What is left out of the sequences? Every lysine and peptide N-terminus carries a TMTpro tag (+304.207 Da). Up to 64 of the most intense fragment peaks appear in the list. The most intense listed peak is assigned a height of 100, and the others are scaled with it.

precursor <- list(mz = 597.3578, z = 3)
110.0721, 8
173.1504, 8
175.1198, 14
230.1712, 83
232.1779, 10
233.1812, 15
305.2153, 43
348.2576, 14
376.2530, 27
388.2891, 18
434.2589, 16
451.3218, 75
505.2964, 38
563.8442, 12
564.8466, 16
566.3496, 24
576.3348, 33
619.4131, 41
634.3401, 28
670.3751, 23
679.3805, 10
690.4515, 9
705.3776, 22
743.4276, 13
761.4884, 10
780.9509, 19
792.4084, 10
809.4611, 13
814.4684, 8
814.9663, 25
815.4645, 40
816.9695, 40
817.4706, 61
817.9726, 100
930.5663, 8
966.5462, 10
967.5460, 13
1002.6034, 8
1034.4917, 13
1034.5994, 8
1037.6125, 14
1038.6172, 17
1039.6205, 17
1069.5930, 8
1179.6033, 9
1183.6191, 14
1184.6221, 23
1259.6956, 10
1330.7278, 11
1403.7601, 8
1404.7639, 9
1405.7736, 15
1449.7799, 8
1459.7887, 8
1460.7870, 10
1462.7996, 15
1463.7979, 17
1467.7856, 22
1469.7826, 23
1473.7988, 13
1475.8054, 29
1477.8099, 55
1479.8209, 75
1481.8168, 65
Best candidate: AEEASKDK - 99%
PTMs: only the fixed ones; Elemental formula: C59[13C]21H135N13[15N]6O25; Monoisotopic mass: 1789.0403 Da; Matched intensity: 21%; Bonds covered: 7 of 7; Precursor neutral mass: 1789.052 Da
Explained peaks: {"y1": 451.3218, "y2": 566.3496, "b1": 376.2530, "b2": 505.2964, "b3": 634.3401, "b4": 705.3776, "b5": 792.4084, "b7++": 670.3751, "a1": 348.2576, "whole tag": 305.2153}

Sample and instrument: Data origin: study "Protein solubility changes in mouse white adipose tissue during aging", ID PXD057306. Taxon: Mus musculus. The study examines how protein solubility (the insoluble proteome) changes in mouse white adipose tissue with aging. Soluble and insoluble tissue fractions were labeled with 18-plex TMT, pooled into one mix, and analyzed as a series of basic pH reverse phase fractions. Experimental condition: run type: fraction series; material: white adipose tissue; fraction: basic pH reverse phase fraction 19. Digestion: trypsin. Mass spectrometer: Q Exactive HF. Fragmentation method: HCD.